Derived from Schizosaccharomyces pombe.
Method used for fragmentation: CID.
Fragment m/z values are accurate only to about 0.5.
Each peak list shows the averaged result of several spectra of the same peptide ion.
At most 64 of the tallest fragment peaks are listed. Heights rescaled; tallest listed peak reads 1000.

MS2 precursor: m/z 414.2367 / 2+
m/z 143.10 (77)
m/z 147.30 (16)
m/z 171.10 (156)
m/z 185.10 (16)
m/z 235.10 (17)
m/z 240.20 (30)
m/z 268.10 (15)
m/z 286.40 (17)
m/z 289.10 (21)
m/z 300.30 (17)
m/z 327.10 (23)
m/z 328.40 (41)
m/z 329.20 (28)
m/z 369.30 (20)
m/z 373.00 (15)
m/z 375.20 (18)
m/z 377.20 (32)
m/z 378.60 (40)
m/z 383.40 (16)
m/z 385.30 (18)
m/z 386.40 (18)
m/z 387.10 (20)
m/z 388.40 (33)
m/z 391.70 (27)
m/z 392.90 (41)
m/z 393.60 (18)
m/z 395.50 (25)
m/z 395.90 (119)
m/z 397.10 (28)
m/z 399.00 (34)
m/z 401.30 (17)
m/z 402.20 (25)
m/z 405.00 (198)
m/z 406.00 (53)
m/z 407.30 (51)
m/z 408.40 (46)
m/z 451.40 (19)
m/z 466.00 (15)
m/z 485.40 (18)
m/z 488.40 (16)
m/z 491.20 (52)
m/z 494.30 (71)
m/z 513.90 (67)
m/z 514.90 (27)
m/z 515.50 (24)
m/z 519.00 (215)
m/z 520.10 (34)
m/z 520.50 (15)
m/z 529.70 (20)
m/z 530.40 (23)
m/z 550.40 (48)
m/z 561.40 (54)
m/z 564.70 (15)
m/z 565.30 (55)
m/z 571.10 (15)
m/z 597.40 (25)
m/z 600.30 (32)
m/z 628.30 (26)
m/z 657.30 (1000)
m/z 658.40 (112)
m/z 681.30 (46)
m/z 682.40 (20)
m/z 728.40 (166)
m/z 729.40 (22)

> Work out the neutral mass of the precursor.
Neutral mass: 826.459 Da; formula: (m/z − 1.00728) × 2.

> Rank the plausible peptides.
  VAYYALK	0.85

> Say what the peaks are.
[(143.10, "a2"), (171.10, "b2"), (405.00, "precursor-H2O(2+)"), (494.30, "y4"), (657.30, "y5"), (658.40, "y5 iso1"), (681.30, "b6"), (682.40, "b6 iso1"), (728.40, "y6"), (729.40, "y6 iso1")]

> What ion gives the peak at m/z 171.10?
The signal at m/z 171.10 corresponds to b2, namely the first 2 residues (VA), charge 1+.

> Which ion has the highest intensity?
At m/z 657.30 the ion is y5, which denotes the last 5 residues (YYALK), charge 1+.

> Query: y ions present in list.
y4, y5 and y6.